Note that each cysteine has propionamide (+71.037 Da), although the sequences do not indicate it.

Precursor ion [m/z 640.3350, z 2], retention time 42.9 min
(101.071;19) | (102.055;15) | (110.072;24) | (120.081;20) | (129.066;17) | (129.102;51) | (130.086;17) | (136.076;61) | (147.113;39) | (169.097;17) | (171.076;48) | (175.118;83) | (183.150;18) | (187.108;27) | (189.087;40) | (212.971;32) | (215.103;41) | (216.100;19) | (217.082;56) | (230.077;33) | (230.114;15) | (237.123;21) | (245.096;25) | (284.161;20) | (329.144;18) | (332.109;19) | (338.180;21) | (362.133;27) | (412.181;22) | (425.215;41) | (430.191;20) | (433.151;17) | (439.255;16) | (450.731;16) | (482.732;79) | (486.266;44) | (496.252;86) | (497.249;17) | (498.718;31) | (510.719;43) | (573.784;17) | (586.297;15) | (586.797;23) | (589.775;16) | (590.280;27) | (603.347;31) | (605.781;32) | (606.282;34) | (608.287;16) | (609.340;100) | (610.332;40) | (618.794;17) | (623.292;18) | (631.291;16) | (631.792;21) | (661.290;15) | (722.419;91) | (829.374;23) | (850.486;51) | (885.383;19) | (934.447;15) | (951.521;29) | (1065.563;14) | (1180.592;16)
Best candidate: VDNTQLIASYR 0.99
PTMs: none
Formula: C55H90N16O19
Theoretical neutral mass: 1278.6568 Da
Precursor error: -1.1 ppm
Share of listed intensity explained: 38%
Bond coverage: 10 of 10
Source protein: Carcinoembryonic antigen-related cell adhesion molecule 1 isoform 3L (CEACAM1, Q6RWT6)
Precursor neutral mass: 1278.655 Da
Order taken from the database: none
Marked peaks:
(101.071;19) imm(Q) | (102.055;15) ? | (110.072;24) ? | (120.081;20) ? | (129.066;17) ? | (129.102;51) ? | (130.086;17) ? | (136.076;61) imm(Y) | (147.113;39) ? | (169.097;17) ? | (171.076;48) ? | (175.118;83) y1 | (183.150;18) ? | (187.108;27) a2 | (189.087;40) ? | (212.971;32) ? | (215.103;41) b2 | (216.100;19) ? | (217.082;56) ? | (230.077;33) ? | (230.114;15) ? | (237.123;21) ? | (245.096;25) ? | (284.161;20) ? | (329.144;18) b3 | (332.109;19) ? | (338.180;21) y2 | (362.133;27) ? | (412.181;22) b4-H2O | (425.215;41) y3 | (430.191;20) b4 | (433.151;17) ? | (439.255;16) ? | (450.731;16) ? | (482.732;79) ? | (486.266;44) ? | (496.252;86) y4 | (497.249;17) ? | (498.718;31) ? | (510.719;43) ? | (573.784;17) ? | (586.297;15) ? | (586.797;23) ? | (589.775;16) ? | (590.280;27) ? | (603.347;31) ? | (605.781;32) ? | (606.282;34) ? | (608.287;16) ? | (609.340;100) y5 | (610.332;40) ? | (618.794;17) ? | (623.292;18) ? | (631.291;16) ? | (631.792;21) ? | (661.290;15) ? | (722.419;91) y6 | (829.374;23) ? | (850.486;51) y7 | (885.383;19) ? | (934.447;15) ? | (951.521;29) y8 | (1065.563;14) y9 | (1180.592;16) y10

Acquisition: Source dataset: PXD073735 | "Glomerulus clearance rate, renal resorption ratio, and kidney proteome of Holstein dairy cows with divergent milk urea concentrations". Organism: Bos taurus. The study asks why Holstein dairy cows with high milk urea concentrations have lower renal clearance of urea, uric acid and creatinine. It compares renal clearance and the kidney cortex and medulla proteome of 9 high-milk-urea cows with 9 low-milk-urea cows kept on the same diet. Sample details: strain: German Holstein; material: kidney cortex and medulla; medium: total mixed ration, 15% crude protein. Digestion enzyme: trypsin. Mass spectrometer: Q Exactive HF.